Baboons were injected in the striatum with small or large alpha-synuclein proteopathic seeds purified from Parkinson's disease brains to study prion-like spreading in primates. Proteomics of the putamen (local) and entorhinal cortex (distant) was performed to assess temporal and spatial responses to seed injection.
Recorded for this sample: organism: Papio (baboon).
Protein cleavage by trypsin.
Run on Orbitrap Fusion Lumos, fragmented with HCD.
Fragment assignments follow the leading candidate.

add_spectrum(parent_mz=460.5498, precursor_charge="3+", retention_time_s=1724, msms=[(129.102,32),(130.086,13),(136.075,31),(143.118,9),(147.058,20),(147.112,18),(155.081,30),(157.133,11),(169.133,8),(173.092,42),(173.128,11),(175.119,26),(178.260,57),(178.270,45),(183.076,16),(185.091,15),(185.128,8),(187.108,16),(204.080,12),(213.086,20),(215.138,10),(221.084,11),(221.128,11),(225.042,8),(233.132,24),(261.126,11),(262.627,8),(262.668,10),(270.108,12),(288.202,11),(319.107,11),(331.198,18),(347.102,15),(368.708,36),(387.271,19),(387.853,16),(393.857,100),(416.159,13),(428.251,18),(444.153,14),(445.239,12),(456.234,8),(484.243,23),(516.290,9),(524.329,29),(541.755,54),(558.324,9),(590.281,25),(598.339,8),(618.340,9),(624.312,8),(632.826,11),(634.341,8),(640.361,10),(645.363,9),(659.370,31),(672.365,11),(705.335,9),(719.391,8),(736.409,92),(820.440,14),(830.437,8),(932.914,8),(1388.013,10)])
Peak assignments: 175.119 [y1], 288.202 [y2], 387.271 [y3], 524.329 [y4], 262.668 [y4(2+)], 736.409 [y6], 368.708 [y6(2+)], 484.243 [y8(2+)], 541.755 [y9(2+)], 590.281 [y10(2+)], 393.857 [y10(3+)], 183.076 [b2-H2O], 173.092 [a2], 270.108 [PDG internal], 347.102 [DGC(+71.04) internal], 444.153 [PDGC(+71.04) internal]
Top hit: EAPDGC(+71.04)PDHVLR (confidence 0.75)
Observed mass: 1378.628 Da